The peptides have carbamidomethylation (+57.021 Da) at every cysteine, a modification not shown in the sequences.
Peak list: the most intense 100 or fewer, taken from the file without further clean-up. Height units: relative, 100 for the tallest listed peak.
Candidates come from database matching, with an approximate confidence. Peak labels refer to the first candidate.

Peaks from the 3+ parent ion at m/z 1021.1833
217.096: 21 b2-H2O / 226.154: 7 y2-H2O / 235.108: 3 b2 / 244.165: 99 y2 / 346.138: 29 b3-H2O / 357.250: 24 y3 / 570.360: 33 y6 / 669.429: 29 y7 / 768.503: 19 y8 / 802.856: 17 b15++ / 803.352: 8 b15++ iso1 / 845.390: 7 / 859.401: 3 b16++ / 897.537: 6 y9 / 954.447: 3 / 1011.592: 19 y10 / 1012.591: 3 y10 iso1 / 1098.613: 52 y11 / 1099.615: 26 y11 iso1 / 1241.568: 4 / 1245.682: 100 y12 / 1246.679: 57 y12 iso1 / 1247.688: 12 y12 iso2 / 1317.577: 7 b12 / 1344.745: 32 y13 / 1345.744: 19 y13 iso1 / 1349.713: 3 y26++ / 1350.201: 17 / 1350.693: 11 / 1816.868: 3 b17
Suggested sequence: FSEPDVDDKGNITEGLVFSNEVVGGVIPK (0.99)
Elemental formula: C136H213N33O47
Theoretical neutral mass: 3060.5292 Da
Intensity explained: 94%
Cleavages seen: 14 of 28
Protein match: Elongation factor G 1 (fusA, Q88QN8)
Protein positions: 531-559
Organism: Pseudomonas putida
Precursor neutral mass: 3060.528 Da

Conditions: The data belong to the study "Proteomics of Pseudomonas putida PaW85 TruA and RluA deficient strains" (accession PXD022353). The biological material was derived from Pseudomonas putida KT2440. Recorded for this sample: strain: PaW85 (KT2440 isogenic); material: whole cells; genotype: rluA deletion; medium: M9 glucose + casamino acids; time: mid-log phase. The proteins had been digested by trypsin. Acquisition instrument: LTQ Orbitrap XL.